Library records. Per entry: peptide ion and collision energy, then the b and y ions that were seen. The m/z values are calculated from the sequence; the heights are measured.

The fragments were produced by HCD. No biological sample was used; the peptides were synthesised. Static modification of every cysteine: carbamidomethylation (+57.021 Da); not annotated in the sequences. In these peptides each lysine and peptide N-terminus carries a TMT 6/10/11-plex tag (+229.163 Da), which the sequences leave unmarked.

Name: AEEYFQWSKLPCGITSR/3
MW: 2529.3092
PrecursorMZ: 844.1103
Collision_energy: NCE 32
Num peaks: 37
175.119 370 y1
262.151 60 y2
301.207 200 b1
347.171 10 y6++
363.199 120 y3
395.697 30 y7++
430.250 220 b2
476.283 20 y4
533.304 80 y5
559.292 310 b3
630.868 110 y9++
674.384 190 y10++
693.335 60 y6
722.356 360 b4
767.424 250 y11++
790.388 999 y7
814.430 919 b9++
831.453 140 y12++
869.424 230 b5
870.972 999 b10++
903.472 280 y8
904.988 100 y13++
919.498 10 b11++
986.519 190 y14++
997.483 300 b6
999.513 100 b12++
1028.024 120 b13++
1051.041 140 y15++
1084.566 90 b14++
1115.562 150 y16++
1135.090 70 b15++
1178.606 210 b16++
1183.562 60 b7
1260.730 50 y9
1270.594 60 b8
1347.762 100 y10
1533.841 60 y11

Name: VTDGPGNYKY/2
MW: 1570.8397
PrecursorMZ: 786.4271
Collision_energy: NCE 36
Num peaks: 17
329.239 350 b1
430.286 140 b2
539.339 240 y2
545.313 999 b3
602.335 160 b4
695.890 110 b9++
699.387 10 b5
702.402 150 y3
756.409 50 b6
816.445 50 y4
870.452 190 b7
873.467 80 y5
970.520 150 y6
1027.541 639 y7
1033.515 80 b8
1142.568 80 y8
1243.616 160 y9

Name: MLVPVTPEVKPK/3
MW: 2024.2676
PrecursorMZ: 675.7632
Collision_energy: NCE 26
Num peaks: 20
361.211 120 b1
376.276 40 y1
415.797 50 y3++
465.331 230 y4++
473.328 310 y2
474.295 140 b2
573.363 599 b3
578.379 460 y6++
628.903 110 y7++
670.416 80 b4
726.963 999 y9++
769.484 70 b5
776.497 210 y10++
776.980 559 b10++
830.586 40 y3
833.039 130 y11++
870.532 120 b6
1096.627 70 b8
1155.750 60 y6
1452.919 40 y9

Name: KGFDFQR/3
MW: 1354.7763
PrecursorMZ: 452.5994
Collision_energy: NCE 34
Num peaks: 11
175.119 300 y1
294.218 50 b1++
303.178 20 y2
322.728 30 b2++
396.263 60 b3++
450.246 390 y3
453.776 999 b4++
527.310 120 b5++
565.273 20 y4
591.340 120 b6++
769.363 30 y6

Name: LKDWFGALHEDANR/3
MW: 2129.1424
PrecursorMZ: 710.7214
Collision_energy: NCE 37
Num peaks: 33
175.119 390 y1
289.162 20 y2
343.254 150 b1
350.760 30 b2++
360.199 440 y3
371.167 120 y6++
408.273 999 b3++
427.709 20 y7++
463.228 10 y8++
475.226 150 y4
491.739 20 y9++
501.313 120 b4++
574.847 110 b5++
603.358 220 b6++
604.269 120 y5
638.876 350 b7++
695.418 210 b8++
741.327 190 y6
763.948 50 b9++
815.539 110 b3
828.469 60 b10++
854.411 70 y7
885.983 150 b11++
894.455 60 y13++
921.501 30 b12++
925.449 40 y8
982.470 180 y9
1129.538 100 y10
1205.708 40 b6
1276.745 60 b7
1315.618 190 y11
1389.829 30 b8
1430.645 20 y12

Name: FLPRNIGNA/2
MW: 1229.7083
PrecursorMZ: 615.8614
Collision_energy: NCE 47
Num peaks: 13
204.098 60 y2
261.119 30 y3
372.242 210 b4++
377.239 959 b1
429.263 60 b5++
490.323 999 b2
514.316 30 b7++
571.338 20 b8++
587.375 30 b3
644.347 20 y6
741.400 130 y7
743.477 10 b4
854.484 40 y8